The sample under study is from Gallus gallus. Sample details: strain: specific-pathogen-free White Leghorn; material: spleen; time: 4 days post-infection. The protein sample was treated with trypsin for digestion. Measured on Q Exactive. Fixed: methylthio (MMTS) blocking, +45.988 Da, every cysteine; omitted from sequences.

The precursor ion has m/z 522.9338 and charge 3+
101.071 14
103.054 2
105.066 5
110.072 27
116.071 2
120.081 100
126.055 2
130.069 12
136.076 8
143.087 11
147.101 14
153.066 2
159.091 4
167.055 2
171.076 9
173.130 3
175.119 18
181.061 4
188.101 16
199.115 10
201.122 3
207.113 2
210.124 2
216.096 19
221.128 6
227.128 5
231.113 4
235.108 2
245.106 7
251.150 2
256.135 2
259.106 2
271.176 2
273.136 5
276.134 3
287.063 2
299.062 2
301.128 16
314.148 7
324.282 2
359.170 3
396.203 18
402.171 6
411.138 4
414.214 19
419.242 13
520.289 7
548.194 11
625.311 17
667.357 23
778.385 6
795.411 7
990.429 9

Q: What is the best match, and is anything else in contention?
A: HYLPNFQFTPFR, almost certain, 99%

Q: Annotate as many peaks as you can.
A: 120.081 Imm-F; 110.072 Imm-H; 667.357 y5; 414.214 b3; 396.203 b3-H2O; 175.119 y1; 625.311 b5; 301.128 b2; 101.071 Imm-Q; 419.242 y3; 136.076 Imm-Y; 795.411 y6; 520.289 y4; 778.385 y6-NH3; 273.136 a2; 359.170 int PNF; 276.134 int FQ; 210.124 y3(2+); 256.135 b4(2+)

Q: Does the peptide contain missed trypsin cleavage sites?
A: None were missed.

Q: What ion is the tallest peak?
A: At m/z 120.081: Imm-F, corresponding to the immonium ion of phenylalanine.

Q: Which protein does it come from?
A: GDP-L-fucose synthase (TSTA3, A0A8V0XUH8), residues 321 to 332.